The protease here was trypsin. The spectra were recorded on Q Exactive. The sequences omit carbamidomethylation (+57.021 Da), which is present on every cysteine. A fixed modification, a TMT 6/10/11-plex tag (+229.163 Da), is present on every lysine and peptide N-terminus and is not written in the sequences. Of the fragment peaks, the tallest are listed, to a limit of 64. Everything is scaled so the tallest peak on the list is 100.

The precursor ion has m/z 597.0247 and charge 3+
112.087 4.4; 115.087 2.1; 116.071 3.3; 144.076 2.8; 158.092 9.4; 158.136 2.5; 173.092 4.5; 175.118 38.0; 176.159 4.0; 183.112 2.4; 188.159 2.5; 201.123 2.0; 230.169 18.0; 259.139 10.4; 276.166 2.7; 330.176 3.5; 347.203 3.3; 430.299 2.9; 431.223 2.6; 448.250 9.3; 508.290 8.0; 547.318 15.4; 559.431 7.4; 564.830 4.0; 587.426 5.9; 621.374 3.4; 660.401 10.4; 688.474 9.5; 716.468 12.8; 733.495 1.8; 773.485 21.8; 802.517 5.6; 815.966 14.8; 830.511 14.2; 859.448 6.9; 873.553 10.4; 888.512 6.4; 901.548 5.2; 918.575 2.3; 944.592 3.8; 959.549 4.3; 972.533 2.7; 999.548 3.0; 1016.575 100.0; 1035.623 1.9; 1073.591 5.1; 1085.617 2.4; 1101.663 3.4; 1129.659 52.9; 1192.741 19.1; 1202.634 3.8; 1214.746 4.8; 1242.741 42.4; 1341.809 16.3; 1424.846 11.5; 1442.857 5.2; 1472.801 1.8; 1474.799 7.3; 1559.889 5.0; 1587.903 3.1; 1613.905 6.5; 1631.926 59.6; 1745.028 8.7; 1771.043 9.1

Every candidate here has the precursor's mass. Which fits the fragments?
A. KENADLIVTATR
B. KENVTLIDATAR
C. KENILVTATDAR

Answer: A
Matched b and y ions per candidate: 20 for A, 9 for B and 7 for C.

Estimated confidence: 0.99
Ions assigned:
1016.575: b5
1129.659: b6
1242.741: b7
175.118: y1
773.485: y7
230.169: intact tag
1341.809: b8
547.318: y5
830.511: b3
716.468: b2
1424.846: b9-H2O
873.553: a4
660.401: y6
259.139: y2-NH3
688.474: a2
158.092: y1-NH3
448.250: y4
559.431: a1
888.512: y8
587.426: b1
802.517: a3
901.548: b4
1442.857: b9
1073.591: y10
1214.746: a7
173.092: internal TA
112.087: Imm-R-NH3
959.549: y9
1202.634: y11
330.176: y3-NH3
1101.663: a6
347.203: y3
999.548: b5-NH3
276.166: y2
431.223: y4-NH3
183.112: internal VT-H2O
201.123: internal VT